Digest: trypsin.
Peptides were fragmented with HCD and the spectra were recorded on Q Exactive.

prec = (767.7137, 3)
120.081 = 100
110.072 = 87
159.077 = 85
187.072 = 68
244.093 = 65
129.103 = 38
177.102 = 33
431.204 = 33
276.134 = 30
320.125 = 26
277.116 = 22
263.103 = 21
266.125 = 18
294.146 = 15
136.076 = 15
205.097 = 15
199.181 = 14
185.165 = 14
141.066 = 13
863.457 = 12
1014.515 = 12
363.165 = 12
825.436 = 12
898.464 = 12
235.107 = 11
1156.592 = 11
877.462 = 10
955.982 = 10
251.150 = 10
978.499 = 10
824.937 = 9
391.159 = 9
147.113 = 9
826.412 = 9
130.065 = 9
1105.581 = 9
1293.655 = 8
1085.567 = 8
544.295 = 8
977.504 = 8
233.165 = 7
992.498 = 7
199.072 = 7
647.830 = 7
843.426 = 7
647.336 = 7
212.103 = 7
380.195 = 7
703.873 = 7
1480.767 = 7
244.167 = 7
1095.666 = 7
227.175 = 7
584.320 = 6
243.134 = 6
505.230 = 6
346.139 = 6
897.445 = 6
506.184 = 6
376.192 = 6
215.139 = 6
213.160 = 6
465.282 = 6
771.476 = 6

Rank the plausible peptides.
DAGFDFIELHAAHGYLLHQF - 0.99

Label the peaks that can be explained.
110.072 -> imm(H) | 120.081 -> imm(F) | 136.076 -> imm(Y) | 159.077 -> a2 | 177.102 -> GF-CO internal | 187.072 -> b2 | 199.181 -> LL-CO internal | 205.097 -> GF internal | 215.139 -> IE-CO internal | 227.175 -> LL internal | 235.107 -> FD-CO internal | 243.134 -> IE internal | 244.093 -> b3 | 251.150 -> LH internal | 263.103 -> FD internal | 266.125 -> HQ internal | 276.134 -> y2-H2O | 277.116 -> y2-NH3 | 294.146 -> y2 | 320.125 -> GFD internal | 363.165 -> a4 | 380.195 -> ELH internal | 391.159 -> b4 | 431.204 -> y3 | 505.230 -> DFIE internal | 506.184 -> b5 | 544.295 -> y4 | 647.336 -> y11 2+ | 703.873 -> y12 2+ | 824.937 -> y14 2+ | 825.436 -> y14 2+ iso1 | 877.462 -> y7 | 898.464 -> y15 2+ | 955.982 -> y16 2+ | 1014.515 -> y8 | 1085.567 -> y9 | 1156.592 -> y10 | 1293.655 -> y11